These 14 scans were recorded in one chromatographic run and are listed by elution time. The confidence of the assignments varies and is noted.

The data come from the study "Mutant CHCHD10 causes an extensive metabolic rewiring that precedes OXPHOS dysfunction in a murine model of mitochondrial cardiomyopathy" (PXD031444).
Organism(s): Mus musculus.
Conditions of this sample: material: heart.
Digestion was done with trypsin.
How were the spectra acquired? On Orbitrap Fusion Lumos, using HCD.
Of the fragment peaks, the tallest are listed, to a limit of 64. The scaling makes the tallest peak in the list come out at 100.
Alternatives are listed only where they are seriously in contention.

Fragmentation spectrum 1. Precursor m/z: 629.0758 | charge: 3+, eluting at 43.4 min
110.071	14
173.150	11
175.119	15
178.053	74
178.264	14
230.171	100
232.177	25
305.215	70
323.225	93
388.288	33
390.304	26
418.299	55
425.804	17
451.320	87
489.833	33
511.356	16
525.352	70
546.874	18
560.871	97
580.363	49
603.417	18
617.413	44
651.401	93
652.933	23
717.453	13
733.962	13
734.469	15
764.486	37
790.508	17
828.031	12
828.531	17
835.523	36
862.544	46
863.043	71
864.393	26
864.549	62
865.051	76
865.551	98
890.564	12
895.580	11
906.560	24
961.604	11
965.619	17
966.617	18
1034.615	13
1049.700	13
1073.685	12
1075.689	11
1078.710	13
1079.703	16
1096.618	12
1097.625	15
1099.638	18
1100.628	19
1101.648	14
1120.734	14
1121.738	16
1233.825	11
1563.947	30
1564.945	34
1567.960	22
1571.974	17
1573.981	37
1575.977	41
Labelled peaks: 305.215 = whole tag | 390.304 = a1 | 418.299 = b1 | 425.804 = b2++ | 451.320 = y1 | 489.833 = b3++ | 525.352 = b4++ | 560.871 = b5++ | 580.363 = y2 | 617.413 = b6++ | 651.401 = y3 | 652.933 = b7++ | 717.453 = b8++ | 733.962 = y8++ | 734.469 = y8++ isotope | 764.486 = y4 | 835.523 = y5 | 906.560 = y6 | 1034.615 = y7 | 1049.700 = b4 | 1120.734 = b5 | 1121.738 = b5 isotope | 1233.825 = b6
Proposed peptides:
- [TMTpro]-LK[TMTpro]QAAIAEK[TMTpro] selected as M+1, 0.99
Elemental formula: C67[13C]21H153N15[15N]6O22 | Calculated monoisotopic mass: 1883.2026 Da | Matched intensity: 41% | Protein's organism: Mus musculus | Order taken from the database: none

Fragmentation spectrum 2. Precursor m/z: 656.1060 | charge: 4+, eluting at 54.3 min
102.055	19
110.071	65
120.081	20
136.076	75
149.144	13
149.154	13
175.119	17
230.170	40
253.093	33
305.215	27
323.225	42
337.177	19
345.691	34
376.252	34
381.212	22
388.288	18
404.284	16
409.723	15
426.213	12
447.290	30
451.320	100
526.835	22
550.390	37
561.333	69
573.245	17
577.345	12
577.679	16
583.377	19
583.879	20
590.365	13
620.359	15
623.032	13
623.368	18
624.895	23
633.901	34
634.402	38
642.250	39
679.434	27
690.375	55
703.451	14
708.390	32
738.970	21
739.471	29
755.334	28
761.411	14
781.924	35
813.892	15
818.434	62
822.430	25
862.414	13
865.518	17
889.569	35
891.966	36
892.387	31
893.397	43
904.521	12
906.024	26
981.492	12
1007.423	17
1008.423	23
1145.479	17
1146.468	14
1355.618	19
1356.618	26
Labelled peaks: 110.071 = H immonium | 120.081 = F immonium | 175.119 = y1 | 305.215 = whole tag | 404.284 = b1 | 526.835 = b4++ | 583.377 = b5++ | 583.879 = b5++ isotope | 620.359 = b3 | 624.895 = b6-H2O++ | 633.901 = b6++ | 634.402 = b6++ isotope | 642.250 = y4 | 738.970 = b8++ | 739.471 = b8++ isotope | 755.334 = y5 | 892.387 = y6 | 893.397 = y6 isotope | 1007.423 = y7 | 1008.423 = y7 isotope
Proposed peptides:
- [TMTpro]-VTDK[TMTpro]LTPIHDHIFC[Carbamidomethyl]C[Carbamidomethyl]R selected as M+1, 0.99
Elemental formula: C103[13C]14H188N28[15N]4O31S2 | Calculated monoisotopic mass: 2619.3911 Da | Matched intensity: 31% | Protein's organism: Mus musculus | Order taken from the database: T2-D3, P7-I8, F13-C15

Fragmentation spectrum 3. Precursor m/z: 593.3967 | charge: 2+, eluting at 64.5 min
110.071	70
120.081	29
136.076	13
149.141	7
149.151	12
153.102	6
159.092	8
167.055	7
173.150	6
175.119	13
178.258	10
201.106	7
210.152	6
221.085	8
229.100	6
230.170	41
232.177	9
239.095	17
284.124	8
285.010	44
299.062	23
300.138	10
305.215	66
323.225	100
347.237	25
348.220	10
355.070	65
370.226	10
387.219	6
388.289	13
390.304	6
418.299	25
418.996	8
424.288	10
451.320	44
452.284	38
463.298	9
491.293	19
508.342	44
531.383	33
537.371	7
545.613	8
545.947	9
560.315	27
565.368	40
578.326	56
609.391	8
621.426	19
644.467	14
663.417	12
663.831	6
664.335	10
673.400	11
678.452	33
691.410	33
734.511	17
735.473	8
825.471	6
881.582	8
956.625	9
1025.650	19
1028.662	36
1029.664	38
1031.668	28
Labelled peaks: 305.215 = whole tag | 424.288 = a4 | 451.320 = y1 | 452.284 = b4 | 508.342 = y2 | 565.368 = b5 | 621.426 = y3 | 678.452 = b6 | 734.511 = y4 | 735.473 = b7
Proposed peptides:
- QPLLIIGK[TMTpro], 0.90
Elemental formula: C50[13C]7H101N11[15N]2O13 | Calculated monoisotopic mass: 1184.7817 Da | Precursor error: -2.4 ppm | Matched intensity: 24% | Protein's organism: Mus musculus | Order taken from the database: Q1-L4

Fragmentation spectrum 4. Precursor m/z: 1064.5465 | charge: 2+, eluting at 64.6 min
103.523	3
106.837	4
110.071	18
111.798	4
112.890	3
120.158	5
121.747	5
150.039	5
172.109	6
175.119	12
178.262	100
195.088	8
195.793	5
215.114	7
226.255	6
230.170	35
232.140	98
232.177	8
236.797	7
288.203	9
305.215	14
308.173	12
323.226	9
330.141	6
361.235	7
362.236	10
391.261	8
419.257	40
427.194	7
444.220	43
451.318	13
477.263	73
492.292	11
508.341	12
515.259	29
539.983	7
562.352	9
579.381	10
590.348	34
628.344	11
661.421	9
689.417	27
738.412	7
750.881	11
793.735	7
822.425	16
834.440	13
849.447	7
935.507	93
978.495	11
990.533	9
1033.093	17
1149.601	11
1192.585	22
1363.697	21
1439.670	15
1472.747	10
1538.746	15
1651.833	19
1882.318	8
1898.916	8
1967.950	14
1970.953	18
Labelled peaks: 110.071 = H immonium | 175.119 = y1 | 195.088 = internal GH | 215.114 = y2-NH3 | 232.140 = y2 | 305.215 = whole tag | 308.173 = internal LGH | 330.141 = y3-NH3 | 362.236 = b1 | 427.194 = y4-NH3 | 444.220 = y4 | 477.263 = b2 | 515.259 = y5 | 562.352 = a3 | 590.348 = b3 | 628.344 = y6 | 661.421 = a4 | 689.417 = b4 | 822.425 = y8 | 849.447 = b5 | 935.507 = y9 | 978.495 = b6 | 1149.601 = y11 | 1192.585 = b8
Proposed peptides:
- [TMTpro]-GDLVC[Carbamidomethyl]EVDLGHLAPDGR selected as M+1, 0.99
Elemental formula: C84[13C]7H148N24[15N]2O30S | Calculated monoisotopic mass: 2126.0751 Da | Matched intensity: 53% | Protein's organism: Mus musculus | Order taken from the database: V7-D8, G10-H11, P14-D15

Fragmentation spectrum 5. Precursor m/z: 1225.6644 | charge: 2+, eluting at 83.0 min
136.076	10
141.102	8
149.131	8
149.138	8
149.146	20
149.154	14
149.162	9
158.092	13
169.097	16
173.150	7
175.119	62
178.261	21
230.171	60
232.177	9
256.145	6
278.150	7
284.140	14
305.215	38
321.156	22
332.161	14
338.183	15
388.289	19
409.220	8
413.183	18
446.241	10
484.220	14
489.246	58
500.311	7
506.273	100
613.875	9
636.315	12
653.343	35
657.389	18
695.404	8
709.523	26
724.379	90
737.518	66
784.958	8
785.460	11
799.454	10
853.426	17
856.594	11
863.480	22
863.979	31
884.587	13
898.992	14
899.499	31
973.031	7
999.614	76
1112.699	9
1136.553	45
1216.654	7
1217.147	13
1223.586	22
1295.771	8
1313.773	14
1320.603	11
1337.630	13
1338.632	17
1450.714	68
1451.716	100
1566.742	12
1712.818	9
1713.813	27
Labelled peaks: 136.076 = Y immonium | 141.102 = internal PA-CO | 158.092 = y1-NH3 | 169.097 = internal PA | 175.119 = y1 | 256.145 = internal PW-CO | 284.140 = internal PW | 305.215 = whole tag | 321.156 = y2-NH3 | 332.161 = internal PAY | 338.183 = y2 | 409.220 = y3 | 413.183 = internal PWE | 484.220 = internal PWEA | 489.246 = y4-NH3 | 506.273 = y4 | 636.315 = y5-NH3 | 653.343 = y5 | 709.523 = a1 | 724.379 = y6 | 737.518 = b1 | 853.426 = y7 | 856.594 = a2 | 863.480 = b9++ | 863.979 = b9++ isotope | 884.587 = b2 | 898.992 = b10++ | 899.499 = b10++ isotope | 999.614 = b3 | 1112.699 = b4 | 1136.553 = y9 | 1216.654 = precursor-NH3++ | 1217.147 = precursor-NH3++ isotope | 1223.586 = y10 | 1295.771 = b6-H2O | 1313.773 = b6 | 1320.603 = y11-NH3 | 1337.630 = y11 | 1338.632 = y11 isotope | 1450.714 = y12 | 1451.716 = y12 isotope | 1712.818 = y14 | 1713.813 = y14 isotope
Proposed peptides:
- [TMTpro]-K[TMTpro]FDLNSPWEAFPAYR selected as M+1, 0.99
Elemental formula: C104[13C]14H171N23[15N]4O29 | Calculated monoisotopic mass: 2448.3087 Da | Matched intensity: 81% | Protein's organism: Mus musculus | Order taken from the database: P7-W8

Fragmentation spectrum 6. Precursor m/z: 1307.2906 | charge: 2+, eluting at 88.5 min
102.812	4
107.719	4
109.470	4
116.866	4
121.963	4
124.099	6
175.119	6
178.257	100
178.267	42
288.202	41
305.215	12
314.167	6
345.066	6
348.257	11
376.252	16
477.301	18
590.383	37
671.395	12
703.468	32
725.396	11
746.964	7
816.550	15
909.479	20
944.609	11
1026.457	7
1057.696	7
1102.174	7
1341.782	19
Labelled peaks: 175.119 = y1 | 288.202 = y2 | 305.215 = whole tag | 348.257 = a1 | 376.252 = b1 | 477.301 = b2 | 590.383 = b3 | 671.395 = y9++ | 703.468 = b4 | 725.396 = y6 | 816.550 = b5 | 909.479 = y8 | 944.609 = b6 | 1057.696 = b7 | 1341.782 = y9
Proposed peptides:
- [TMTpro]-ATLILQIVDK[TMTpro]PSPPQDIR selected as M+1, 0.99
Elemental formula: C106[13C]14H204N26[15N]4O33 | Calculated monoisotopic mass: 2611.5558 Da | Matched intensity: 57% | Protein's organism: Mus musculus | Order taken from the database: V8-D9, P11-S12, P13-D16

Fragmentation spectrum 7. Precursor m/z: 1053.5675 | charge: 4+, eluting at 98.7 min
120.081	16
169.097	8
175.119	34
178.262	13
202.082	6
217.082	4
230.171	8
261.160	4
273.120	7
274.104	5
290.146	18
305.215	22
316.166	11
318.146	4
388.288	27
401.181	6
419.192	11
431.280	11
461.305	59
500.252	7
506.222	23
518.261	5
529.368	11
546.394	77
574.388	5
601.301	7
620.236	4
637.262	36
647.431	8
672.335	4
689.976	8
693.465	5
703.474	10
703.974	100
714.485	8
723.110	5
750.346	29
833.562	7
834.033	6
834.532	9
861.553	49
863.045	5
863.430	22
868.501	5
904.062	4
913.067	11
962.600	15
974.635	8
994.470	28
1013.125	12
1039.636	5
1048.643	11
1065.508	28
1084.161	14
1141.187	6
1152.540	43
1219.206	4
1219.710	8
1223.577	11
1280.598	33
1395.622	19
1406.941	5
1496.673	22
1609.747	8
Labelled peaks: 120.081 = F immonium | 169.097 = internal PA | 175.119 = y1 | 202.082 = internal NS | 217.082 = internal TD | 261.160 = internal FI | 273.120 = y2-NH3 | 274.104 = internal TDG | 290.146 = y2 | 305.215 = whole tag | 316.166 = internal PAF | 318.146 = internal PYG | 401.181 = y3-H2O | 419.192 = y3 | 431.280 = b5++ | 506.222 = y4 | 518.261 = internal PYGTV | 529.368 = b2-NH3 | 546.394 = b2 | 620.236 = y5-NH3 | 637.262 = y5 | 693.465 = internal FIK[TMTpro] | 703.974 = b7++ | 714.485 = b4 | 723.110 = b15+++ | 750.346 = y6 | 833.562 = a5 | 834.033 = b9++ | 834.532 = b9++ isotope | 861.553 = b5 | 863.430 = y7 | 904.062 = b11-H2O++ | 913.067 = b11++ | 962.600 = b12++ | 974.635 = b6 | 994.470 = y8 | 1013.125 = b13++ | 1039.636 = b14-H2O++ | 1048.643 = b14++ | 1065.508 = y9 | 1084.161 = b15++ | 1141.187 = b16++ | 1152.540 = y10 | 1219.206 = b18-H2O++ | 1219.710 = b18-NH3++ | 1223.577 = y11 | 1280.598 = y12 | 1395.622 = y13 | 1406.941 = b7 | 1496.673 = y14 | 1609.747 = y15
Proposed peptides:
- LK[TMTpro]PAFIK[TMTpro]PYGTVTAANSSFLTDGASAMLIMSEDR, 0.98
Elemental formula: C176[13C]14H306N42[15N]4O56S2 | Calculated monoisotopic mass: 4210.2303 Da | Precursor error: +2.5 ppm | Matched intensity: 84% | Protein's organism: Mus musculus | Order taken from the database: L1-K2, P3-A4, P8-Y9, G10-T11, S17-F19

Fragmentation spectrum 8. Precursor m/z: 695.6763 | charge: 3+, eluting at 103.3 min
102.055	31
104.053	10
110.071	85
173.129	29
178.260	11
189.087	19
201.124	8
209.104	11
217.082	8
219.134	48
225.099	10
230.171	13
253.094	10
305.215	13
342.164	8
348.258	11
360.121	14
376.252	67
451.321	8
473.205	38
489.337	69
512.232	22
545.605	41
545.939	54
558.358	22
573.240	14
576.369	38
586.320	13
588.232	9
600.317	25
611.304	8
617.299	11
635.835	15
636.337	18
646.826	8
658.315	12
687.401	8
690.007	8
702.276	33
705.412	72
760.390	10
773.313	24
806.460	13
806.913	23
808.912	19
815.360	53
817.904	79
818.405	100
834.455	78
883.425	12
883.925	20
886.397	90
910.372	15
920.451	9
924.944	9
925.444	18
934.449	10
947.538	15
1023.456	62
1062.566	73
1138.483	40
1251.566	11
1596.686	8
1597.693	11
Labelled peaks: 102.055 = E immonium | 104.053 = M immonium | 110.071 = H immonium | 189.087 = internal TS | 201.124 = y2-H2O | 209.104 = internal HA | 217.082 = internal SE | 219.134 = y2 | 225.099 = internal DH-CO | 253.094 = internal DH | 305.215 = whole tag | 348.258 = a1 | 376.252 = b1 | 489.337 = b2 | 512.232 = y9++ | 558.358 = b3-H2O | 576.369 = b3 | 588.232 = y5 | 600.317 = b8++ | 635.835 = b9++ | 636.337 = b9++ isotope | 687.401 = b4-H2O | 690.007 = precursor-NH3+++ | 702.276 = y6 | 705.412 = b4 | 806.460 = a5 | 815.360 = y7 | 817.904 = b12++ | 818.405 = b12++ isotope | 834.455 = b5 | 883.425 = b13++ | 883.925 = b13++ isotope | 886.397 = y8 | 924.944 = b14-H2O++ | 925.444 = b14-H2O++ isotope | 947.538 = b6 | 1023.456 = y9 | 1062.566 = b7 | 1138.483 = y10 | 1251.566 = y11 | 1596.686 = y14 | 1597.693 = y14 isotope
Proposed peptides:
- [TMTpro]-AISEELDHALNDMTSI + a sodium ion in place of a proton (+21.982 Da) (site open), 0.90
Protein's organism: Mus musculus

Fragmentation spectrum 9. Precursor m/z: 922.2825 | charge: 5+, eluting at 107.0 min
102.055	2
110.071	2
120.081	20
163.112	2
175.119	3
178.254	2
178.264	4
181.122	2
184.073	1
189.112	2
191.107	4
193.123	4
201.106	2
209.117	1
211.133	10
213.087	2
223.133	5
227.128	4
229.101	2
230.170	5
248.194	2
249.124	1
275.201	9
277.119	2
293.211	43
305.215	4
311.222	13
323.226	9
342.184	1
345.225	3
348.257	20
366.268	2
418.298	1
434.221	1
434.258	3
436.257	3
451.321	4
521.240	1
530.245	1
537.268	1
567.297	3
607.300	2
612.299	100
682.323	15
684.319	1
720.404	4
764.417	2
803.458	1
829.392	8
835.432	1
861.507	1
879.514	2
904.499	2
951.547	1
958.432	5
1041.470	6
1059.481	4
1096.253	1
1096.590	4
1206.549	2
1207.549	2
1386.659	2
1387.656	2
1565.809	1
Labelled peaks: 102.055 = E immonium | 110.071 = H immonium | 120.081 = F immonium | 175.119 = y1 | 305.215 = whole tag | 342.184 = internal LPM | 345.225 = y3 | 436.257 = b1 | 567.297 = b2 | 607.300 = internal PMLQH | 682.323 = b3 | 720.404 = y6 | 829.392 = b4 | 835.432 = y7 | 958.432 = b5 | 1041.470 = b6-H2O | 1059.481 = b6 | 1096.253 = y23+++ | 1096.590 = y23+++ isotope | 1206.549 = b7 | 1207.549 = b7 isotope | 1386.659 = y12 | 1387.656 = y12 isotope
Proposed peptides:
- [TMTpro]-MMDFETFLPMLQHISK[TMTpro]NK[TMTpro]DTGTYEDFVEGLR selected as M+2, 0.85
Elemental formula: C188[13C]21H325N43[15N]6O60S3 | Calculated monoisotopic mass: 4604.3575 Da | Matched intensity: 27% | Protein's organism: Mus musculus | Order taken from the database: P9-D19, T20-E24, F26-E28, G29-L30

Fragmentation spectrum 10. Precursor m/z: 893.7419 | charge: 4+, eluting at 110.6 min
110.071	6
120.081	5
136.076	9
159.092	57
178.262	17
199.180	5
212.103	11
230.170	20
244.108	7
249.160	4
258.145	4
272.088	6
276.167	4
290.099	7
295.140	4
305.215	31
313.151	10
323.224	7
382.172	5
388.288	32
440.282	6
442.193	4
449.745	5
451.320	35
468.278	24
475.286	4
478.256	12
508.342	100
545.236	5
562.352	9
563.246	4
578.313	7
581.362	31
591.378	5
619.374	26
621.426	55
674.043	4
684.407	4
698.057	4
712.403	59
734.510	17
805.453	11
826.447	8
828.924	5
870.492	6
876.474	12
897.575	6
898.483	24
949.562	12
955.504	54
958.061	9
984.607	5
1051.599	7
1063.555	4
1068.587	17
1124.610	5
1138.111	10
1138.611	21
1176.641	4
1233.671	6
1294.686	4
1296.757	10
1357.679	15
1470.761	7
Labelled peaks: 136.076 = Y immonium | 159.092 = W immonium | 212.103 = internal PN | 244.108 = internal WG | 258.145 = internal GLS | 272.088 = internal SSD-H2O | 290.099 = internal SSD | 295.140 = internal PNT-H2O | 305.215 = whole tag | 313.151 = internal PNT | 440.282 = a1 | 451.320 = y1 | 468.278 = b1 | 508.342 = y2 | 562.352 = internal EK[TMTpro] | 563.246 = internal PNTSY | 581.362 = b2 | 619.374 = internal GEK[TMTpro] | 621.426 = y3 | 684.407 = a3 | 712.403 = b3 | 734.510 = y4 | 805.453 = internal WGEK[TMTpro] | 870.492 = a4 | 897.575 = y5 | 898.483 = b4 | 955.504 = b5 | 958.061 = y12++ | 984.607 = y6 | 1068.587 = b6 | 1138.111 = b14++ | 1138.611 = b14++ isotope | 1296.757 = y9 | 1357.679 = b9 | 1470.761 = b10
Proposed peptides:
- [TMTpro]-YLMWGLSSDLWGEK[TMTpro]PNTSYIIGK[TMTpro] selected as M+1, 0.95
Elemental formula: C148[13C]21H259N31[15N]6O44S | Calculated monoisotopic mass: 3569.9414 Da | Matched intensity: 76% | Protein's organism: Mus musculus | Order taken from the database: S7-D9, G12-K14, P15-T17

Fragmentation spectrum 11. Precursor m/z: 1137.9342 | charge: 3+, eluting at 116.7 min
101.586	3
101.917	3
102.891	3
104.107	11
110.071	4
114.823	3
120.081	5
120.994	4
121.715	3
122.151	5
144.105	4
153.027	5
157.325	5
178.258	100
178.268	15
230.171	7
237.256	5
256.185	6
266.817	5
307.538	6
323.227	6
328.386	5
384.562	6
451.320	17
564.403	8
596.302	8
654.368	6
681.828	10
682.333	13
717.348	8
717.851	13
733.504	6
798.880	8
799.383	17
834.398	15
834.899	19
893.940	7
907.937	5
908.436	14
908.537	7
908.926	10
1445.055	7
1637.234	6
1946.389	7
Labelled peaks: 110.071 = H immonium | 120.081 = F immonium | 451.320 = y1 | 564.403 = y2 | 596.302 = b9++ | 681.828 = b11++ | 682.333 = b11++ isotope | 717.348 = b12++ | 717.851 = b12++ isotope | 798.880 = b13++ | 799.383 = b13++ isotope | 834.398 = b14++ | 834.899 = b14++ isotope | 907.937 = b15++ | 908.436 = b15++ isotope | 908.537 = y5
Proposed peptides:
- [TMTpro]-GYGLC[Carbamidomethyl]HGAAGNAYAFLALYNLTQDLK[TMTpro] selected as M+2, 0.70
- [TMTpro]-GYGLC[Carbamidomethyl]HGAAGNAYAFLALYN[Deamidated]LTQDLK[TMTpro] selected as M+1, 0.20
Protein's organism: Mus musculus

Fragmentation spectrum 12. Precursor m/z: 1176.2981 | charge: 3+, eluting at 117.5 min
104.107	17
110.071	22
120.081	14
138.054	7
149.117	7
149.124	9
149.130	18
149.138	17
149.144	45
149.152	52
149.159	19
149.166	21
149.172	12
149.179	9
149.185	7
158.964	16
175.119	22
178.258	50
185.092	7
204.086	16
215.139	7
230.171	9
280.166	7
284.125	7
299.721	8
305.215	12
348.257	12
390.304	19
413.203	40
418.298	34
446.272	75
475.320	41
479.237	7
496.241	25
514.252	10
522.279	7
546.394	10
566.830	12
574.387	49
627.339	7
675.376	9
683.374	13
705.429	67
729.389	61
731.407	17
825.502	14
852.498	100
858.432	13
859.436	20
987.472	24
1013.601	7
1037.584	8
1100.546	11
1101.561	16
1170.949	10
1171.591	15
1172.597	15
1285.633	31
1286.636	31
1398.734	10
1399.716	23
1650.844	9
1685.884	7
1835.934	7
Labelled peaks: 110.071 = H immonium | 120.081 = F immonium | 175.119 = y1 | 185.092 = internal PS | 215.139 = internal TL | 284.125 = internal PAD | 305.215 = whole tag | 390.304 = a1 | 413.203 = internal PSLD | 418.298 = b1 | 446.272 = y4 | 475.320 = b2 | 479.237 = internal NNHL | 514.252 = internal PSLDT | 546.394 = a3 | 574.387 = b3 | 627.339 = internal PSLDTL | 705.429 = b4 | 729.389 = y7 | 852.498 = b5 | 858.432 = y8 | 859.436 = y8 isotope | 987.472 = y9 | 1171.591 = y11 | 1172.597 = y11 isotope | 1285.633 = y12 | 1286.636 = y12 isotope | 1398.734 = y13
Proposed peptides:
- [TMTpro]-LGVMFPSLDTLVLANNHLNAIEEPADSLAR selected as M+2, 0.55
- [TMTpro]-LGVMFPSLDTLVLAN[Deamidated]NHLNAIEEPADSLAR selected as M+1, 0.10
- [TMTpro]-LGVMFPSLDTLVLANN[Deamidated]HLNAIEEPADSLAR selected as M+1, 0.10
- [TMTpro]-LGVMFPSLDTLVLANNHLN[Deamidated]AIEEPADSLAR selected as M+1, 0.10
Protein's organism: Mus musculus

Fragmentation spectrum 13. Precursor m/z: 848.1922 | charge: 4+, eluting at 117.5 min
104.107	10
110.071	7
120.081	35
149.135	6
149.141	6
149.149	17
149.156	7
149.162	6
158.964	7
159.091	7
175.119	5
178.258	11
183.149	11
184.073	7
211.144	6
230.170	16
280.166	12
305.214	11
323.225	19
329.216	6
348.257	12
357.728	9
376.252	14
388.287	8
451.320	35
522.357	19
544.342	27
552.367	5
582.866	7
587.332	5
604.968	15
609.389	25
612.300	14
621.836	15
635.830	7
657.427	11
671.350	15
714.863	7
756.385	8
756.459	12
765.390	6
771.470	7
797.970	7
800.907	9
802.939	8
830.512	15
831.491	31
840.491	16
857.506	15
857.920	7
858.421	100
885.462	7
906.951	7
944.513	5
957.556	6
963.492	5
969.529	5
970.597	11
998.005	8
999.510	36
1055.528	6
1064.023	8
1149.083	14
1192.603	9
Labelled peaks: 120.081 = F immonium | 159.091 = W immonium | 175.119 = y1 | 305.214 = whole tag | 348.257 = a1 | 376.252 = b1 | 544.342 = b3 | 587.332 = y4 | 657.427 = b4 | 771.470 = b6 | 840.491 = b7-H2O | 885.462 = y14++ | 969.529 = y7 | 999.510 = y16++ | 1064.023 = y17++ | 1149.083 = y19++ | 1192.603 = y20++
Proposed peptides:
- [TMTpro]-APALGGSFSGLEPMGLLWAMEPERPLW[Oxidation]R selected as M+1, 0.70
- [TMTpro]-APALGGSFSGLEPMGLLWAMEPERP[Oxidation]LWR selected as M+1, 0.20
Protein's organism: Mus musculus

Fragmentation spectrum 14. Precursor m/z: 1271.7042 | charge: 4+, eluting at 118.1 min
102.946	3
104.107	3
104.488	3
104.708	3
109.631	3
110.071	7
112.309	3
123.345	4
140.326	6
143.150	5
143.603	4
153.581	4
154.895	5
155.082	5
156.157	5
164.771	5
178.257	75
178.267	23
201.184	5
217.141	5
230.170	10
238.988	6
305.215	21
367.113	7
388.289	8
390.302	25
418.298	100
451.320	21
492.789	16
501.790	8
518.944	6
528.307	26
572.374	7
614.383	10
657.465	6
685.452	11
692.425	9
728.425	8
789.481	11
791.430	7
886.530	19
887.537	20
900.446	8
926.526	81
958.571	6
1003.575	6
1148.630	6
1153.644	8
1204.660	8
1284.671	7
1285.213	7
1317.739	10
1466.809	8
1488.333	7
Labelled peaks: 110.071 = H immonium | 155.082 = internal PG | 305.215 = whole tag | 390.302 = a1 | 418.298 = b1 | 451.320 = y1 | 572.374 = b3 | 614.383 = y2 | 657.465 = a4 | 685.452 = b4 | 728.425 = y3 | 926.526 = y5 | 1153.644 = y8 | 1204.660 = b9 | 1317.739 = b10
Proposed peptides:
- [TMTpro]-LPGISETAMIFAGVDVTK[TMTpro]EPIPVLPTVHYNMGGIPTNYK[TMTpro] selected as M+1, 0.80
- [TMTpro]-LPGISETAMIFAGVDVTK[TMTpro]EPIPVLPTVHYN[Deamidated]MGGIPTNYK[TMTpro], 0.10
Protein's organism: Mus musculus